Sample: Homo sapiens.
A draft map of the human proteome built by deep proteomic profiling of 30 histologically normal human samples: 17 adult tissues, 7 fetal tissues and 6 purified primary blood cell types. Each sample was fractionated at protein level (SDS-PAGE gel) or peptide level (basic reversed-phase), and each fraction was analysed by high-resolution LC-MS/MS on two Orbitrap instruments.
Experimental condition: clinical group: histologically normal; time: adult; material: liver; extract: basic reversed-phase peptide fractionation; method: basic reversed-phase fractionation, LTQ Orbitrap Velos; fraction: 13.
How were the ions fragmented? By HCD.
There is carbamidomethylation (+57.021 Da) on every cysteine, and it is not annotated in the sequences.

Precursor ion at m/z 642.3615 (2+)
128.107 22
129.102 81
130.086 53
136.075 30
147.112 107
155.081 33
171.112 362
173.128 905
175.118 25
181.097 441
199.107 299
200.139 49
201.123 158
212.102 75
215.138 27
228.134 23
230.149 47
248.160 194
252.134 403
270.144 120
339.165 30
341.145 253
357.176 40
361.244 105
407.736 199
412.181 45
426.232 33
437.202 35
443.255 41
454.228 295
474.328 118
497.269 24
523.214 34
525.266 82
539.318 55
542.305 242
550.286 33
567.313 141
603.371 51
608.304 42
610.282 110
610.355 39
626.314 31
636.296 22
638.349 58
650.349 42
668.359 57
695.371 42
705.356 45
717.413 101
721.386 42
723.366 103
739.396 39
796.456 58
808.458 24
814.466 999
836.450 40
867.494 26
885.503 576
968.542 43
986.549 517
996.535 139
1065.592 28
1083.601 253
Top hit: SLPTAPNELLTK [0.99]
Monoisotopic mass: 1282.7133 Da; Error: -3.8 ppm; Bond coverage: 10 of 11; Stretches of unproven order: S1-L2
Matched peaks:
ion	m/z
y1	147.112
y2	248.160
y3	361.244
y4	474.328
y5	603.371
y6	717.413
y7	814.466
y7^2	407.736
y8	885.503
y8^2	443.255
y9	986.549
y10	1083.601
y10^2	542.305
b2	201.123
b6	567.313
y1-H2O	129.102
y1-NH3	130.086
y2-H2O	230.149
y7-H2O	796.456
y8-H2O	867.494
y9-H2O	968.542
y10-H2O	1065.592
a2	173.128
a6	539.318
internal-PT-CO	171.112
internal-PT-H2O	181.097
internal-PT	199.107
internal-PN	212.102
internal-LT	215.138
internal-PTA-H2O	252.134
internal-PTA	270.144
internal-NEL-H2O	339.165
internal-PNE	341.145
internal-NEL	357.176
internal-APNE	412.181
internal-PNEL	454.228
internal-PTAPNE	610.282
internal-PNELLT	668.359